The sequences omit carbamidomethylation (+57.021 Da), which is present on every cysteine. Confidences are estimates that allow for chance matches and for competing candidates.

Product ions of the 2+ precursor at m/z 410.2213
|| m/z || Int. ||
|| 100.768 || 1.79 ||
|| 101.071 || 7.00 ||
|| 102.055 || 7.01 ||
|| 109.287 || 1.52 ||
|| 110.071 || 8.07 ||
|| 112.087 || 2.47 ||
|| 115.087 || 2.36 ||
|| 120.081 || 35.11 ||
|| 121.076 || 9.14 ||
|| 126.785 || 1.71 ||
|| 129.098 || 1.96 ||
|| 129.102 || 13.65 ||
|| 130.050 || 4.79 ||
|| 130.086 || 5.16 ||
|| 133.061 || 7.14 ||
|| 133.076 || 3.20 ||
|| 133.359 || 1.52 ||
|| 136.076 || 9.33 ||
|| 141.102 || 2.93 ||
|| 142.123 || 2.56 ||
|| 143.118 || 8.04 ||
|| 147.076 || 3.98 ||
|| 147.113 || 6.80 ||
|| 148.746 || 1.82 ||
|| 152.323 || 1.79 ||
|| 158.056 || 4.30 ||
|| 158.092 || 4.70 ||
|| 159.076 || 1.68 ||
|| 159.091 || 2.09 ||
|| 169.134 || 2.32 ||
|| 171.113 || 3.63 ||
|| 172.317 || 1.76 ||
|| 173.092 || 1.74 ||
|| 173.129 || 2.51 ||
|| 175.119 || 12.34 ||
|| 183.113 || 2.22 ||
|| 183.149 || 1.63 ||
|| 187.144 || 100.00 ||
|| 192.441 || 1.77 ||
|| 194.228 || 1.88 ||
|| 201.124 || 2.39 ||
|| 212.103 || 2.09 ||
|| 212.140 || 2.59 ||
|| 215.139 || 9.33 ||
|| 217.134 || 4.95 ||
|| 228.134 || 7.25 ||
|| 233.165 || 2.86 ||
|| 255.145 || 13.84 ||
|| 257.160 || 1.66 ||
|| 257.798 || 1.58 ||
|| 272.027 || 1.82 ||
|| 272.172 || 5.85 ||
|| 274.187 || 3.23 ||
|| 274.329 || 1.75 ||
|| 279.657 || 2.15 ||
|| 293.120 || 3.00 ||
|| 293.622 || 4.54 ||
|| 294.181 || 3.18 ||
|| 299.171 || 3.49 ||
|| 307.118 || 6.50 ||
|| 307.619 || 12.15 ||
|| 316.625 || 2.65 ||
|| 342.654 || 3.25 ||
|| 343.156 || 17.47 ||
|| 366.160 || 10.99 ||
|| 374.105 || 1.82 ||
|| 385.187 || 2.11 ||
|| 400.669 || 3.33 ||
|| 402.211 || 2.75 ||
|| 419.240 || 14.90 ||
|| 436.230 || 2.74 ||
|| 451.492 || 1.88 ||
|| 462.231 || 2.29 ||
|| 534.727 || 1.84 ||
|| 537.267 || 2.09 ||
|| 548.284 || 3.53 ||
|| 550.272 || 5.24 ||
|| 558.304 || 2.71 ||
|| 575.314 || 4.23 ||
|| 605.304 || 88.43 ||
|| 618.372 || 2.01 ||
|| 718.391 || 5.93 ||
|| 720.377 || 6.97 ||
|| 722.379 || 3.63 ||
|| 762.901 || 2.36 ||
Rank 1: TLGEFPR [99%]
Formula: C37H58N10O11; Calculated monoisotopic mass: 818.4287 Da; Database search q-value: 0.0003; From protein: Arginine--tRNA ligase (argS, P9WFW5); Protein positions: 469-475; Protein's organism: Mycobacterium tuberculosis; Observed mass: 818.428 Da; Residues the ladder does not order: none
Ion assignments: 102.055: immonium E, 112.087: immonium R-NH3, 120.081: immonium F, 143.118: LG-CO internal, 158.092: y1-NH3, 171.113: LG internal, 175.119: y1, 187.144: a2, 215.139: b2, 255.145: y2-NH3, 272.172: y2, 402.211: y3-NH3, 419.240: y3, 548.284: y4, 605.304: y5, 718.391: y6

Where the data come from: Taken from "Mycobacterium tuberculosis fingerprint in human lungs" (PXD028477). Species in the dataset: Homo sapiens and Mycobacterium tuberculosis H37Rv. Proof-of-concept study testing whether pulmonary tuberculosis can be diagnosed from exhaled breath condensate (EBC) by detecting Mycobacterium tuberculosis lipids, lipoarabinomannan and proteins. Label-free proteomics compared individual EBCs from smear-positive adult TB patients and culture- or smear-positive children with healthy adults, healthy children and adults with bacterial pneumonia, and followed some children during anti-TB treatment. The sample: material: exhaled breath condensate; extract: total protein, trypsin digest. The protein sample was treated with trypsin for digestion. Data acquired on Q Exactive HF-X.